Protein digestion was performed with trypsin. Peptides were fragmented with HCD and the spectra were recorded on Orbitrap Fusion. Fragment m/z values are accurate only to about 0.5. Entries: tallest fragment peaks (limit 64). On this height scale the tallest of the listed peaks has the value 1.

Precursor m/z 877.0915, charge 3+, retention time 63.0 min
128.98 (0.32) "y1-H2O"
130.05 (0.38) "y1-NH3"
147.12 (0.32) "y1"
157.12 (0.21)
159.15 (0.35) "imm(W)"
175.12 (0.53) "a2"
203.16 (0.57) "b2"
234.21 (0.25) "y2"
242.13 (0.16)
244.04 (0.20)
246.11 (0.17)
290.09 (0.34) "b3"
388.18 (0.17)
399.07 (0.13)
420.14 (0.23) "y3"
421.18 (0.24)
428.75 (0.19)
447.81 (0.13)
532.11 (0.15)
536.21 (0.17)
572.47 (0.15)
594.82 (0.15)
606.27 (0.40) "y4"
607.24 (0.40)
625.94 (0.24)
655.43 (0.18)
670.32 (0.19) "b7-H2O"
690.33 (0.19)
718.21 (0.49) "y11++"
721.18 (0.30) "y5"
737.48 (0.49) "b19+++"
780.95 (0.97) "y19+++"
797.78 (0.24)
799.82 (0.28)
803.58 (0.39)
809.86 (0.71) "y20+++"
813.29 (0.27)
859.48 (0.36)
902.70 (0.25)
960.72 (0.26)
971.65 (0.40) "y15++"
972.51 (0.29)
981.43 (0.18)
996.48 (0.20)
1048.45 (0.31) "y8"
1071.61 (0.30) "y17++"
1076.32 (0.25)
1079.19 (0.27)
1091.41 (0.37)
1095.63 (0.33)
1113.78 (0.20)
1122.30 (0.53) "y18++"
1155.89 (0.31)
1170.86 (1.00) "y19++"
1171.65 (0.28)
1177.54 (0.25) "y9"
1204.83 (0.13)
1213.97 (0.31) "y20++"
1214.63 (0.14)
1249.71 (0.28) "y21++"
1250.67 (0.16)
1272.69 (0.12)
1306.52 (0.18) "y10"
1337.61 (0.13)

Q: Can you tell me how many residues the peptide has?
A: 22 amino acid residues.

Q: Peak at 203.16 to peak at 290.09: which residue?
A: The gap comes to 86.93. The residue that fits is serine (S), residue mass 87.03.

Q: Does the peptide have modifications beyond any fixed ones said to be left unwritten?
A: No, none to report.

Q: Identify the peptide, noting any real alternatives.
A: MASPTTVHLQEKEEEVVDWWSK
Reliability: 0.99
Lower-ranked matches: n/a

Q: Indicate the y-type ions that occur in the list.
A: y1, y2, y3, y4, y5, y8, y9, y10, y11, y15, y17, y18, y19, y20 and y21.

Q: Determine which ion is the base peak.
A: m/z 1170.86 represents y19++, namely the last 19 residues (PTTVHLQEKEEEVVDWWSK), charge 2+.